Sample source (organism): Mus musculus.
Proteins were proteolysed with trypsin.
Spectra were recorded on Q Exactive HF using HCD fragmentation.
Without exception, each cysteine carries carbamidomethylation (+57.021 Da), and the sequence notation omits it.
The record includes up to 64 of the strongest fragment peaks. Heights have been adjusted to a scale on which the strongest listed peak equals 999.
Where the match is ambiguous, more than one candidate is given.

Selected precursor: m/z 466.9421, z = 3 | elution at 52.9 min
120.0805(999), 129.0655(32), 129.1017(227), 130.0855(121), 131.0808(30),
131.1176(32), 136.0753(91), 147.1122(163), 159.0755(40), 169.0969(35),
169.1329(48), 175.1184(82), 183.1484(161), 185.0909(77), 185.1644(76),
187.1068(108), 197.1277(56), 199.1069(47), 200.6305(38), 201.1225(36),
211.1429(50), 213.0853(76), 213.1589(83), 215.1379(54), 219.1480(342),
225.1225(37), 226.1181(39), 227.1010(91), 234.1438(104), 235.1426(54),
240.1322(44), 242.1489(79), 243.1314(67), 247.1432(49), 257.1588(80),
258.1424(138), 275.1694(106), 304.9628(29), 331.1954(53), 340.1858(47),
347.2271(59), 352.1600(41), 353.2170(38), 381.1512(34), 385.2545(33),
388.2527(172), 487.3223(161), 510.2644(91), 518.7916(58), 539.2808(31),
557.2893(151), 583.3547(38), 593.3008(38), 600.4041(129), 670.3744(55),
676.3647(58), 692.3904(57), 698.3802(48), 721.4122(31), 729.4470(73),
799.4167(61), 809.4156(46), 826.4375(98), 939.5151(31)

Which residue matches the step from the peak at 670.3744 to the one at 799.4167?
The spacing comes out at 129.0423. That corresponds to glutamate (E), residue mass 129.0426.

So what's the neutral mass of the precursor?
The value is 1397.804 Da, the product of (m/z − 1.00728) and 3.

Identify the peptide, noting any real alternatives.
KTTPELEIVLQK, almost certain, 99%

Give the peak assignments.
129.1017 y1-H2O
130.0855 y1-NH3
147.1122 y1
257.1588 y2-H2O
258.1424 y2-NH3
275.1694 y2
331.1954 b3
340.1858 int. PEL
388.2527 y3
487.3223 y4
539.2808 b5-H2O
557.2893 b5
600.4041 y5
670.3744 b6
729.4470 y6
799.4167 b7
Probably mixed in: FVDPIQDHVLSK (3+, m/z 466.58): y2 234.1438, b2 247.1432, y3 347.2271, y5 583.3547, y6 698.3802, y7 826.4375, y8 939.5151